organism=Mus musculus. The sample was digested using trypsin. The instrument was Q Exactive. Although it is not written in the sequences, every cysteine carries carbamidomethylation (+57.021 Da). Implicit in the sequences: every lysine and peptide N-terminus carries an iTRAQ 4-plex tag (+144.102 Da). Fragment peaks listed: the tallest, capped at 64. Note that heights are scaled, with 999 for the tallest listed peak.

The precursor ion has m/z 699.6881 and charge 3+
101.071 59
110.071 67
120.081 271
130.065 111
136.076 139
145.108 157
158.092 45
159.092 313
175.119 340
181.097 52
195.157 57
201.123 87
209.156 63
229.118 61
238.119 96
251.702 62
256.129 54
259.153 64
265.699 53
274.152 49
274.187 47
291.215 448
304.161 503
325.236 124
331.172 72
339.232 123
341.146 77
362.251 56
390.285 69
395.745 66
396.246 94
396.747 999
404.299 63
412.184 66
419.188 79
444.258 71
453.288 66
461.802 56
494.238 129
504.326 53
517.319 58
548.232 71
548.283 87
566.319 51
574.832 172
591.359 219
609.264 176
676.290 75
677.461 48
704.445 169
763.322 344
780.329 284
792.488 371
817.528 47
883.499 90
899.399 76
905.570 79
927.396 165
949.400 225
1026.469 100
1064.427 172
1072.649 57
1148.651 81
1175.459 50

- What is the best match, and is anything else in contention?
  KIFDLQDWSQEDER
Reliability: almost certain, 99%

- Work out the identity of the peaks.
  101.071 immonium Q, 120.081 immonium F, 145.108 whole tag, 158.092 y1-NH3, 159.092 immonium W, 175.119 y1, 201.123 int. DL-CO, 209.156 b1^2, 229.118 int. DL, 265.699 b2^2, 304.161 y2, 339.232 b3^2, 396.747 b4^2, 419.188 y3, 453.288 b5^2, 517.319 b6^2, 548.232 y4, 566.319 b7-NH3^2, 574.832 b7^2, 676.290 y5, 677.461 b3, 763.322 y6, 792.488 b4, 905.570 b5, 949.400 y7, 1064.427 y8, 1148.651 b7, 1175.459 y9-NH3

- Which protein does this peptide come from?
  Succinate--CoA ligase [ADP-forming] subunit beta, mitochondrial (Sucla2, Q9Z2I9), residues 287 to 300.

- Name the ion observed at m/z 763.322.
  The ion y6 gives the peak at m/z 763.322; it corresponds to the last 6 residues (SQEDER), charge 1+.